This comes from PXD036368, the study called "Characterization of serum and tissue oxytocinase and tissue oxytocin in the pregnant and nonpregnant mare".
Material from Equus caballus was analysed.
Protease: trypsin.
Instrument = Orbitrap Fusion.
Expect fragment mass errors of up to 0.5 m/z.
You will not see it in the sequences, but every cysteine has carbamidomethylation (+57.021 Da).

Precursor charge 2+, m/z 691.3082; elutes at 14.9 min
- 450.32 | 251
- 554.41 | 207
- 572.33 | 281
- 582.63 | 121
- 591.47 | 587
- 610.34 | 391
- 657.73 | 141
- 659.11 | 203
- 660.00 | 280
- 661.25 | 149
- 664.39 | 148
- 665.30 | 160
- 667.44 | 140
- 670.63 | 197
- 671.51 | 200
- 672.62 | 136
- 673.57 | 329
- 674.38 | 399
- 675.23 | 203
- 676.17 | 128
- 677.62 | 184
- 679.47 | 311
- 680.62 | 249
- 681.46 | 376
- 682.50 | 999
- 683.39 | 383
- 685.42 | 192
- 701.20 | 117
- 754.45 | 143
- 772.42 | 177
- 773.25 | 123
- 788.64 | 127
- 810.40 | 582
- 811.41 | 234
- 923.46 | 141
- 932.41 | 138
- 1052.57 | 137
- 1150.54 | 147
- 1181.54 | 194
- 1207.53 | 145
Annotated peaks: y4 at 450.32, y5 at 610.34, y6 at 681.46, y7 at 810.40, y8 at 923.46, y9 at 1052.57, y10 at 1181.54, y10++ at 591.47, b5 at 572.33, b7 at 772.42, b8 at 932.41, b10 at 1150.54, b11 at 1207.53, b5-H2O at 554.41, b7-H2O at 754.45, prec-H2O++ at 682.50, y7 isotope at 811.41
Proposed peptides:
1) TVEEIEACM[Oxidation]AGR [firm]
Mods: oxidation on M9 | Calculated mass: 1380.6014 Da | Error: +0.4 ppm | Cleavages seen: 9 of 11 | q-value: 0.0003 | From protein: Xaa-Pro dipeptidase (PEPD, A0A9L0TT35) | Location: 493-504 | Taxon: Equus caballus | Neutral mass: 1380.602 Da